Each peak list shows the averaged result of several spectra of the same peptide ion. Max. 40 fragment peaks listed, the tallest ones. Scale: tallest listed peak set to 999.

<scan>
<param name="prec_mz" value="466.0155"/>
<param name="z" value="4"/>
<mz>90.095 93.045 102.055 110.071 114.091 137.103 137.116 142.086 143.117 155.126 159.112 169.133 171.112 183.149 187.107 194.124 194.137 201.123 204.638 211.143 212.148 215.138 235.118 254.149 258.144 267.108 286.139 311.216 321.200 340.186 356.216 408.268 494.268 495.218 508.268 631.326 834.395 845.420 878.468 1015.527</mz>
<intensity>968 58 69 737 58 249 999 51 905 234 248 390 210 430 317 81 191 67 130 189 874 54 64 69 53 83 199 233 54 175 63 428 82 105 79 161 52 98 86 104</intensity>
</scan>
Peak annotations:
| m/z | ion |
|---|---|
| 155.126 | y1 +K(+8) |
| 212.148 | y2 +G |
| 311.216 | y3 +V |
| 408.268 | y4 +P |
| 204.638 | y4(2+) |
| 171.112 | b2 +GL |
| 286.139 | b3 +D |
| 878.468 | b8 |
| 1015.527 | b9 +H |
| 508.268 | b9(2+) |
| 137.116 | y1-H2O |
| 194.137 | y2-H2O |
| 143.117 | a2 |
| 258.144 | a3 |
| 183.149 | internal PI-CO |
| 211.143 | internal PI |
| 235.118 | internal HP |
| 254.149 | internal PVG |
| 267.108 | internal EH |
| 340.186 | internal PIE |
| 494.268 | internal K(+8)DLE |
| 495.218 | internal DLEH |
| 102.055 | immonium E |
| 110.071 | immonium H |
Top candidate: GLDVK(+8)DLEHPIEVPVGK(+8)
Confidence: firm
PTMs: a heavy SILAC label on K5 and a heavy SILAC label on K17
Elemental formula: C71[13C]12H137N17[15N]4O26
Theoretical neutral mass: 1860.0328 Da
Share of listed intensity explained: 69%
Backbone bonds with an ion: 8 of 16
From protein: ATP synthase subunit beta (atpD, P0ABB4)
Location: 66-82
Residues whose order the peaks leave open: G1-L2, V4-E8, P10-V13

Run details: Sample organism: Escherichia coli. Fragment ions were generated by HCD.